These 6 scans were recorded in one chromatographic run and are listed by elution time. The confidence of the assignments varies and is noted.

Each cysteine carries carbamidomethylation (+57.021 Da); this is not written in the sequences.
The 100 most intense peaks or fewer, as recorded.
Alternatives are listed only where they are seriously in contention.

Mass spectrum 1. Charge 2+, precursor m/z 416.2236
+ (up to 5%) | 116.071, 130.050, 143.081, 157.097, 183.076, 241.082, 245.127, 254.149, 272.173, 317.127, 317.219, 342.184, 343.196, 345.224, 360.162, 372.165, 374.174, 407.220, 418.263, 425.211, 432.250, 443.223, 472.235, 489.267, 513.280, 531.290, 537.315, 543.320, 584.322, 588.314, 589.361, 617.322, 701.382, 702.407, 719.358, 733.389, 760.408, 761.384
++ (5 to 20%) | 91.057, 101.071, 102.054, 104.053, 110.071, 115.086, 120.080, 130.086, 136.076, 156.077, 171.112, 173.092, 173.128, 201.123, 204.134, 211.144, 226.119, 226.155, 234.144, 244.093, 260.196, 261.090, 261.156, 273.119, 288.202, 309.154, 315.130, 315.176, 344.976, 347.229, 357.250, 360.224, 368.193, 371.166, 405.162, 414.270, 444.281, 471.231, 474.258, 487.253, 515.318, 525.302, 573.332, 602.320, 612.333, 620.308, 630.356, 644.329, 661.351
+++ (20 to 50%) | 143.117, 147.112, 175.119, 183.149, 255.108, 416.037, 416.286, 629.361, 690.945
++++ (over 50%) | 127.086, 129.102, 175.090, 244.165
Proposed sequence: AMNASLPK - 98%
Modifications: none
Formula: C35H62N10O11S
Neutral mass: 830.433 Da
Peaks accounted for: [(244.165, "y(2)+"), (175.090, "a(2)+"), (129.102, "y(1)-H2O+"), (629.361, "y(6)+"), (147.112, "y(1)+"), (255.108, "int(NAS-H2O)"), (130.086, "y(1)-NH3+"), (515.318, "y(5)+"), (104.053, "imm. M"), (226.155, "y(2)-H2O+"), (357.250, "y(3)+"), (612.333, "y(6)-NH3+"), (273.119, "int(NAS)"), (444.281, "y(4)+"), (317.127, "b(3)+"), (407.220, "precursor-H2O++"), (760.408, "y(7)+")]

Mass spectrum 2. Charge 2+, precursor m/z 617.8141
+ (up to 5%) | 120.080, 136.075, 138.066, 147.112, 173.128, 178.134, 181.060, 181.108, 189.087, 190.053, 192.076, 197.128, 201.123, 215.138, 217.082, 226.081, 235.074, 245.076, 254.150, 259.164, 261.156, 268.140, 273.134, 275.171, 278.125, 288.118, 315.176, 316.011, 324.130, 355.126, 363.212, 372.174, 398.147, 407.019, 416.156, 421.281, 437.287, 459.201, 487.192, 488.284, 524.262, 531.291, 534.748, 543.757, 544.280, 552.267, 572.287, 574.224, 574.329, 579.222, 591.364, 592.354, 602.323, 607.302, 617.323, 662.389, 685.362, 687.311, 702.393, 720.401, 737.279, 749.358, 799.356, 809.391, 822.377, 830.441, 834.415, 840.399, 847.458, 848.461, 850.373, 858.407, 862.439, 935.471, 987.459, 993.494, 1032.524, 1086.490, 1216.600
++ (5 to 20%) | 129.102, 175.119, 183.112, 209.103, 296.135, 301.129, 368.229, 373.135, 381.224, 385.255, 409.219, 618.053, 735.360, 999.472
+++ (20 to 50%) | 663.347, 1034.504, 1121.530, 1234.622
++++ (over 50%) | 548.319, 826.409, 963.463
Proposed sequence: no reliable match
Neutral mass: 1233.614 Da

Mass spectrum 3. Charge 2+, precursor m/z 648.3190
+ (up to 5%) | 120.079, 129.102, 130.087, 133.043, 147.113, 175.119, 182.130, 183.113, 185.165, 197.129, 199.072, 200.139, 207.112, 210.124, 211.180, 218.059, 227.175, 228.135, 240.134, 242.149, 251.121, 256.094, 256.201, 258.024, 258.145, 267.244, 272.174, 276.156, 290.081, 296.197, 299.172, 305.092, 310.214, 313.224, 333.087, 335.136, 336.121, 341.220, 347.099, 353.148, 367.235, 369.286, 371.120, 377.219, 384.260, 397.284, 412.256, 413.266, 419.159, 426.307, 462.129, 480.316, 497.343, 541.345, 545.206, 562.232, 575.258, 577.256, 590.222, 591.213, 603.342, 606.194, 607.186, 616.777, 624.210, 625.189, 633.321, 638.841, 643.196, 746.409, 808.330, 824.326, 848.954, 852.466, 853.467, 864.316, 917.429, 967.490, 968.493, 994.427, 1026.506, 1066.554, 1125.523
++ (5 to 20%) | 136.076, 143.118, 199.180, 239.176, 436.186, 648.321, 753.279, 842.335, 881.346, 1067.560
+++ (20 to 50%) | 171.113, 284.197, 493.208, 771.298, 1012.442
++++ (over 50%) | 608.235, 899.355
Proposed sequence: no peptide assigned
Neutral mass: 1294.623 Da

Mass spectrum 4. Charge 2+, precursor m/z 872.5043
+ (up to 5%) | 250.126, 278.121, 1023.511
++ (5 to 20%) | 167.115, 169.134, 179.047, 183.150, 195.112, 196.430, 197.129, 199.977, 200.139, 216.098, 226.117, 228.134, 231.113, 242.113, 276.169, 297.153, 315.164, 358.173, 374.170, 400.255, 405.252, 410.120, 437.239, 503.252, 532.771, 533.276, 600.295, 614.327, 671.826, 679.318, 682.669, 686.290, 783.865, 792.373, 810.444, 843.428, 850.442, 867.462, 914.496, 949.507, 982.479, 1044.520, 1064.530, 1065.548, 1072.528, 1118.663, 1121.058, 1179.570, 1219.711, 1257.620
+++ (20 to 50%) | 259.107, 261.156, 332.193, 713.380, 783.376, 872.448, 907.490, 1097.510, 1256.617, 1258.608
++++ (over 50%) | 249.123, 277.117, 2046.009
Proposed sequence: SQPVLTGQVFLGGSILK - 60%
Neutral mass: 1742.994 Da
Peaks accounted for: [(1219.711, "y(12)+"), (1118.663, "y(11)+"), (216.098, "b(2)+")]

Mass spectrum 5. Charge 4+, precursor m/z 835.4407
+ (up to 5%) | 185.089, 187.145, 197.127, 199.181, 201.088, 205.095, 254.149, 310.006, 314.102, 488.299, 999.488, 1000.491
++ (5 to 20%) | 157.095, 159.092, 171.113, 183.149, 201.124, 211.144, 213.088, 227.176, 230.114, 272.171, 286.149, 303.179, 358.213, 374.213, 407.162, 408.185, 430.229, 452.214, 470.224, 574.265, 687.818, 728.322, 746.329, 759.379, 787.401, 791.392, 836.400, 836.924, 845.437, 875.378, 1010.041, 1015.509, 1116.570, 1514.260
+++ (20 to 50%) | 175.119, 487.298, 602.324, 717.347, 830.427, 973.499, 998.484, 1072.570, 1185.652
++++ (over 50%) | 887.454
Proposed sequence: unknown
Neutral mass: 3337.734 Da
Some peaks fit a peptide that may have been co-isolated: GVVPLFGSEDECTTQGLDDLAQR/3 at m/z 836.40, with y(1)+ 175.119, y(2)+ 303.179, y(3)+ 374.213, y(4)+ 487.298, y(5)+ 602.324, y(8)+ 887.454, y(10)+ 1116.570

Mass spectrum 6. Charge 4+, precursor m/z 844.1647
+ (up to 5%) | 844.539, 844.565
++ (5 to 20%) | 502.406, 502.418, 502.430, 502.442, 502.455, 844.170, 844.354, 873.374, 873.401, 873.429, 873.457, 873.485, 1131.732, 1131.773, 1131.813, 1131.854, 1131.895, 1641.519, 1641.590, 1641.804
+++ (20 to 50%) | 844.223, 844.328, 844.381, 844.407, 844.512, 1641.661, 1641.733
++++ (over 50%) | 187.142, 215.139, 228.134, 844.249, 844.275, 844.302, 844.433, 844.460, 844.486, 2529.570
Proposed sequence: unassigned
Neutral mass: 3372.630 Da

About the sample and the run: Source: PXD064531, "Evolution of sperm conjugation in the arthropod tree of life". Sample details: organism: Cuerna striata; material: spermatostyles (pooled from several males); extract: SDS-PAGE gel slice, in-gel tryptic digest; fraction: gel slice 3. Digestion: trypsin. The mass spectrometer used for acquisition was Orbitrap Fusion Lumos.